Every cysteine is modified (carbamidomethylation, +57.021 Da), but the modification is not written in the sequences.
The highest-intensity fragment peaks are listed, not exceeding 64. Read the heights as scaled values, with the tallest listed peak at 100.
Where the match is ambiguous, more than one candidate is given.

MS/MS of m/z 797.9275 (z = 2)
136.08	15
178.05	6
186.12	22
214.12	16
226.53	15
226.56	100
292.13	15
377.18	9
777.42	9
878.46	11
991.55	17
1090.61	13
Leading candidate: NVYQVITPEAAYVK
Chance of being right: 0.90
Mods: none
Formula: C74H115N17O22
Calculated mass: 1593.8403 Da
Error: +0.1 ppm
Intensity explained: 51%
Protein match: Bifunctional UDP-sugar hydrolase/5'-nucleotidase (ENT78_10770, A0A7V4KF45)
Residues: 292-305
Measured neutral mass: 1593.840 Da
Residues whose order the peaks leave open: N1-V2, P8-K14
Peaks accounted for: 136.08 [Imm-Y]; 186.12 [a2]; 214.12 [b2]; 292.13 [int(YQ)]; 377.18 [b3]; 777.42 [y7]; 878.46 [y8]; 991.55 [y9]; 1090.61 [y10]

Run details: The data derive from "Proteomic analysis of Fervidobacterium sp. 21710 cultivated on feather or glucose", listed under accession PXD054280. The study asks which enzymes the thermophilic anaerobic bacterium Fervidobacterium sp. 21710 uses to degrade chicken feather keratin. Cells were grown with feather or glucose as sole carbon source, and both the cellular proteome and the exoproteome were analysed by label-free shotgun proteomics and compared between feather and glucose cultures. Experimental condition: organism: Fervidobacterium sp; strain: DSM 21710; genome: CP126500. The digesting enzyme was trypsin. The peptides were measured on Orbitrap Exploris 480.